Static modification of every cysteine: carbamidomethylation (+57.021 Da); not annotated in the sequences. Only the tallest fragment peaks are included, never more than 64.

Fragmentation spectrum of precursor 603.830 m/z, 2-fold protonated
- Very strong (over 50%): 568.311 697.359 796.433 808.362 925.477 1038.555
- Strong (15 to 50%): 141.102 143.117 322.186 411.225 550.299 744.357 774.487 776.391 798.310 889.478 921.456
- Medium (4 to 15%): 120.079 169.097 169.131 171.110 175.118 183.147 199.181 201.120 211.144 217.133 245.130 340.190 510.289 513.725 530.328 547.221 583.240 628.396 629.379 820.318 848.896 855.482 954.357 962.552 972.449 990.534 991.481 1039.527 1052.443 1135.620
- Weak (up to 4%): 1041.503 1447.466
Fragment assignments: 175.118 = y(1) +R; 322.186 = y(2) +F; 550.299 = y(4) +VE; 697.359 = y(5) +F; 796.433 = y(6) +V; 925.477 = y(7) +E; 1038.555 = y(8) +L; 1135.620 = y(9) +P; 568.311 = y(9)++; 169.097 = b(2) +AP; 411.225 = b(4) +LE; 510.289 = b(5) +V; 141.102 = a(2); 183.147 = PL-CO internal; 211.144 = PL internal; 120.079 = imm(F)
Rank 1: APLEVFVEFR 0.99
Modifications: none
Molecular formula: C58H87N13O15
Explained intensity: 54%
Backbone bonds with an ion: 8 of 9
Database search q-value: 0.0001
Stretches of unproven order: V7-E8

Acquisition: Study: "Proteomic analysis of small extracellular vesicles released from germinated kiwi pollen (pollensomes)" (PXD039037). The specimen is from Actinidia chinensis. EVs pelleted by ultracentrifugation (100000 g) from germination medium, lysed in RIPA, S-trap trypsin digestion, RP-HPLC (C18 microflow) on TripleTOF 6600+, data-dependent acquisition (Top 30). Conditions of this sample: material: extracellular vesicles from pollen; treatment: germinated pollen; medium: germination medium (10% sucrose, boric acid, calcium nitrate). Digestion protease: trypsin. The instrument in this experiment was TripleTOF 6600.